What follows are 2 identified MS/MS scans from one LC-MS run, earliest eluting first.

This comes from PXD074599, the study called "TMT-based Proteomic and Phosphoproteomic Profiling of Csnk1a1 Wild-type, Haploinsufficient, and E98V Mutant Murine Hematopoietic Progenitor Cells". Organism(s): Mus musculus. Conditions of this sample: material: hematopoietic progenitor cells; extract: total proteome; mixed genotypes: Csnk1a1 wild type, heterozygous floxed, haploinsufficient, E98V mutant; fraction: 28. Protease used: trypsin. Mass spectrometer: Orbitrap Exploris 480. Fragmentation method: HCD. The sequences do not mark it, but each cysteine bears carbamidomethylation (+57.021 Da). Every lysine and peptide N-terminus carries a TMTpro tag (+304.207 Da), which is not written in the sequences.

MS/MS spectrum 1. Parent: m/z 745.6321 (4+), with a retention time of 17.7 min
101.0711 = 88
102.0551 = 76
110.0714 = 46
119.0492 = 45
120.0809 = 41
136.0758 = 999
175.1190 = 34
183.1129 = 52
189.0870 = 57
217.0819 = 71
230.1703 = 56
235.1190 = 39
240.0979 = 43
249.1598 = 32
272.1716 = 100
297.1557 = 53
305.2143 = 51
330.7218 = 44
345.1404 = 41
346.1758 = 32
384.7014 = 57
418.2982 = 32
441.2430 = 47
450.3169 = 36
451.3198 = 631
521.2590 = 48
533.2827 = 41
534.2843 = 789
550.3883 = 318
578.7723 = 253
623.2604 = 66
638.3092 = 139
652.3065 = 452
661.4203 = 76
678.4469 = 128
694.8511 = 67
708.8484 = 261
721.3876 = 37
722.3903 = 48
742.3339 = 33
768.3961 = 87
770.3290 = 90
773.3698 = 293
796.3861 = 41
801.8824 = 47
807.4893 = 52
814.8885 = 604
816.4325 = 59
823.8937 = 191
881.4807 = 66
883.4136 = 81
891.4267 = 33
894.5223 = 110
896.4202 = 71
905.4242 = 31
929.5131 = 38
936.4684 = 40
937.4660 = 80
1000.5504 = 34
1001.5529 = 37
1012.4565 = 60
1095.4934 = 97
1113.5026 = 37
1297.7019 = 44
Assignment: NDPHLCDFIETYYLSEQVK
Est. probability: 99%
Modifications: only the fixed ones
Monoisotopic mass: 2978.4981 Da
Precursor neutral mass: 2978.499 Da
Fragment annotation: {"101.0711": "Imm-Q", "102.0551": "Imm-E", "110.0714": "Imm-H", "120.0809": "Imm-F", "136.0758": "Imm-Y", "189.0870": "internal-SE-CO", "217.0819": "internal-SE", "235.1190": "internal-PH", "305.2143": "intact tag", "345.1404": "internal-SEQ", "384.7014": "b4++", "441.2430": "b5++", "451.3198": "y1", "521.2590": "b6++", "534.2843": "b2", "550.3883": "y2", "578.7723": "b7++", "623.2604": "internal-PHLCD", "652.3065": "b8++", "661.4203": "y3-NH3", "678.4469": "y3", "708.8484": "b9++", "768.3961": "b4", "770.3290": "internal-PHLCDF", "773.3698": "b10++", "807.4893": "y4", "814.8885": "b11-H2O++", "823.8937": "b11++", "881.4807": "b5", "894.5223": "y5", "896.4202": "b12-H2O++", "905.4242": "b12++"}

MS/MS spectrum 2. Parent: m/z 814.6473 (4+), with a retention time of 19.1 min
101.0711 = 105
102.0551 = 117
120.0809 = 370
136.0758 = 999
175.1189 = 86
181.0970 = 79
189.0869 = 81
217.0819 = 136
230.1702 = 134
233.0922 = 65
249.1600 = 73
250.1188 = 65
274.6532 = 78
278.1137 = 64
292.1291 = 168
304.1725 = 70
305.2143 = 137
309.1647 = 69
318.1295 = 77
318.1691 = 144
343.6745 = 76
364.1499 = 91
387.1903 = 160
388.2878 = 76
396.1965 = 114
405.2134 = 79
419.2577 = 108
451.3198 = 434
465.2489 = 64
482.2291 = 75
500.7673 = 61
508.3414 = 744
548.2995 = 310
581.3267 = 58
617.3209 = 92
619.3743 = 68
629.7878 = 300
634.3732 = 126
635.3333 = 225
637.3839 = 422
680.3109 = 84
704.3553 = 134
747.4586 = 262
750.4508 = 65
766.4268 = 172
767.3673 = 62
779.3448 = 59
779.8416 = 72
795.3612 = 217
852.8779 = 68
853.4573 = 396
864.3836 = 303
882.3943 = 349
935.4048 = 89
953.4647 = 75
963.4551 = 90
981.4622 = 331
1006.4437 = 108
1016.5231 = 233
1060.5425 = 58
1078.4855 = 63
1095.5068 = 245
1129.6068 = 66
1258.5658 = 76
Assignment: NESCSVNYTTDFIYQLYSEEGK
Est. probability: 99%
Modifications: only the fixed ones
Monoisotopic mass: 3254.5575 Da
Precursor neutral mass: 3254.560 Da
Fragment annotation: {"101.0711": "Imm-Q", "102.0551": "Imm-E", "120.0809": "Imm-F", "136.0758": "Imm-Y", "189.0869": "internal-ES-CO", "217.0819": "internal-ES", "250.1188": "internal-NY-CO", "278.1137": "internal-NY", "292.1291": "internal-YQ", "305.2143": "intact tag", "318.1295": "internal-TTD", "364.1499": "internal-TDF", "405.2134": "internal-IYQ", "419.2577": "b1", "451.3198": "y1", "508.3414": "y2", "548.2995": "b2", "617.3209": "b3-H2O", "619.3743": "y3-H2O", "635.3333": "b3", "637.3839": "y3", "766.4268": "y4", "767.3673": "a4", "795.3612": "b4", "853.4573": "y5", "864.3836": "b5-H2O", "882.3943": "b5", "953.4647": "a6", "963.4551": "b6-H2O", "981.4622": "b6", "1016.5231": "y6", "1078.4855": "b7-NH3", "1095.5068": "b7", "1129.6068": "y7", "1258.5658": "b8"}